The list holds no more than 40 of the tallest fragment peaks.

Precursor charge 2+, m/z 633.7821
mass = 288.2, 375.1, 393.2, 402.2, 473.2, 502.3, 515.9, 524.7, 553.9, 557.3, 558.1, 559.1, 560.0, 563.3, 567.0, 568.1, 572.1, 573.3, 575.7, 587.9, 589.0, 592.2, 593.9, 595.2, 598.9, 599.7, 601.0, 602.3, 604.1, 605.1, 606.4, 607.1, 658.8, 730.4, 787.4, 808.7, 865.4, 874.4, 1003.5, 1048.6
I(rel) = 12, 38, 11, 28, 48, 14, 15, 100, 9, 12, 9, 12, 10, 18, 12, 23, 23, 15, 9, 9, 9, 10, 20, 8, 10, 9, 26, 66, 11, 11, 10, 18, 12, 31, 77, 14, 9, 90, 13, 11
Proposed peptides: {"MSC[Propionamide]SGQEANLR": "90%"}
PTMs: propionamide on C3
Explained intensity: 58%
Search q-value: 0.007
Protein's organism: Mus musculus
Observed mass: 1265.550 Da
Order not shown by the fragments: M1-S2, L10-R11
Peak identities:
524.7  y9^2
874.4  y8
787.4  y7
602.3  y5
473.2  y4
375.1  b3-H2O
730.4  y6
402.2  y3
288.2  y2
1048.6  y9
393.2  b3
865.4  b8

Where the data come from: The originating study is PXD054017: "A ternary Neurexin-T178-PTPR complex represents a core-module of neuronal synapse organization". Species listed for the study: Mus musculus and Rattus norvegicus. Experimental condition: material: brain membrane fraction; treatment: affinity purification with anti-XKR6; method: Orbitrap Elite, CID top10. Enzyme used for proteolysis: trypsin. MS2 resolution: low (0.5 m/z tolerance).